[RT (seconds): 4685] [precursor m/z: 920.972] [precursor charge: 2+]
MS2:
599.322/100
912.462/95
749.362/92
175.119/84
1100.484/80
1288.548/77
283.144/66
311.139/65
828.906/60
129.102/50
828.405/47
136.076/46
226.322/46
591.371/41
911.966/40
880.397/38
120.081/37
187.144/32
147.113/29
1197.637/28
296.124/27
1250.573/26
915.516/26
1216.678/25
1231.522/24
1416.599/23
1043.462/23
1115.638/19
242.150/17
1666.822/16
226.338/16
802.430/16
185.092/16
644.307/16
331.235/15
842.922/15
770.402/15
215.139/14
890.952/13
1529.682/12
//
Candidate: MGIGGLDKEFSDIFRR
Confidence in the match: fairly confident
Formula: C81H129N23O24S | Matched intensity: 33% | Cleavages seen: 4 of 15 | From protein: Vesicle-fusing ATPase (Nsf, Q9QUL6) | Species: Rattus norvegicus | Order taken from the database: M1-I3, G4-D7, K8-D12, I13-R15
Assignments: y1 +R = 175.119 | y4 +IFR = 591.371 | y9 = 1197.637 | y9++ = 599.322 | y13++ = 770.402 | b7 = 644.307 | b12 = 1250.573 | b15 +IFR = 1666.822 | parent-H2O++ = 911.966 | parent-NH3++ = 912.462 | F immonium = 120.081
Probable second peptide in the scan: YFLQGMGYMPSASMTR (2+, m/z 920.41): b2 = 311.139 | y7 = 749.362 | y8 = 880.397 | y9 = 1043.462 | y10 = 1100.484 | y11 = 1231.522 | y12 = 1288.548 | y13 = 1416.599 | y14 = 1529.682

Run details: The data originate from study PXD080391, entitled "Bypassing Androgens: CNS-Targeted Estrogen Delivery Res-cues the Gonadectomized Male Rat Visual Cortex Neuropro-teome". Sampled organism(s): Rattus norvegicus. Conditions of this sample: strain: Brown Norway; material: visual cortex; treatment: orchiectomy. Digested with trypsin. Acquisition was done on Orbitrap Exploris 480.